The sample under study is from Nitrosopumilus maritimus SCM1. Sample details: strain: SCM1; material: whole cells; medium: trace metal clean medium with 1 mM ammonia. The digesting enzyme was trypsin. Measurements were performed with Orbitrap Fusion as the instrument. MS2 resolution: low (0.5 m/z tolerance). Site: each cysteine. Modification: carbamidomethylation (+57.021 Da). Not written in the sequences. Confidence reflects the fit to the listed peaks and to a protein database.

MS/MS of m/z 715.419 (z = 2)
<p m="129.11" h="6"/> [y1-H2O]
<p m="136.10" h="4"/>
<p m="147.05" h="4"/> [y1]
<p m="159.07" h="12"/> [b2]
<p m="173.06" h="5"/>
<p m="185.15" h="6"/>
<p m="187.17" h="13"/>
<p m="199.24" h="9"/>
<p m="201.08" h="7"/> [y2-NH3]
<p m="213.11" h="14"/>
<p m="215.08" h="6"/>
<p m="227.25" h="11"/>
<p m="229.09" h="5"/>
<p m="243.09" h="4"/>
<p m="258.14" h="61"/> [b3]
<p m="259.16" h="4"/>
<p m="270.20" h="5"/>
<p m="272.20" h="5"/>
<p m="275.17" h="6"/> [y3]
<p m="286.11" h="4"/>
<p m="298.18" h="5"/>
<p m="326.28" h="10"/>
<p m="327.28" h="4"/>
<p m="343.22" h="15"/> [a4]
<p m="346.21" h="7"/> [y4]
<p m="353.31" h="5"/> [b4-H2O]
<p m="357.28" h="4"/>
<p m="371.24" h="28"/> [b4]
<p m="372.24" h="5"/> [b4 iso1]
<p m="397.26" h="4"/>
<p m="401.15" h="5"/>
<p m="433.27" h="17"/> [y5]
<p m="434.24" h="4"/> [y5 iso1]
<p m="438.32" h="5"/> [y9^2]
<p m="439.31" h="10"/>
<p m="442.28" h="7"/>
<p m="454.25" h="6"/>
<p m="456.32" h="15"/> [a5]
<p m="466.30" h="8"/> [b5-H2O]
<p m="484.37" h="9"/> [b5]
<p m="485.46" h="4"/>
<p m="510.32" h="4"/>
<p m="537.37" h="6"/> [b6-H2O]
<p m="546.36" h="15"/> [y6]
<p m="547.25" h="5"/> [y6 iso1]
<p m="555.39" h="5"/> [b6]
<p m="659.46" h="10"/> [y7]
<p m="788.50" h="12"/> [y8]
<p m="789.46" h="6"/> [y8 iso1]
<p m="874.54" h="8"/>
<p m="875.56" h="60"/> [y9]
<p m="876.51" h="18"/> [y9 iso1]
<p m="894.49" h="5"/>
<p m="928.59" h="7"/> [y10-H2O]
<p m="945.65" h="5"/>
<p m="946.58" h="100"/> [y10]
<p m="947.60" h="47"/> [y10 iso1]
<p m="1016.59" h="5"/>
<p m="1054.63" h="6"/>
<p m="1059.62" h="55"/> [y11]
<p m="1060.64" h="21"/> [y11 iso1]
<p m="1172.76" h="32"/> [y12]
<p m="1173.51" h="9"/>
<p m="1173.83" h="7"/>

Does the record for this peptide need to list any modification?
Nope.

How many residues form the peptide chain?
Its length is 15 residues.

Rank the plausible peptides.
TGVLLASELISAGAK
Estimated confidence: secure, 99%

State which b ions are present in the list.
b2, b3, b4, b5 and b6.

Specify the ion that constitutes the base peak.
At m/z 946.58: y10, corresponding to the last 10 residues (ASELISAGAK), charge 1+.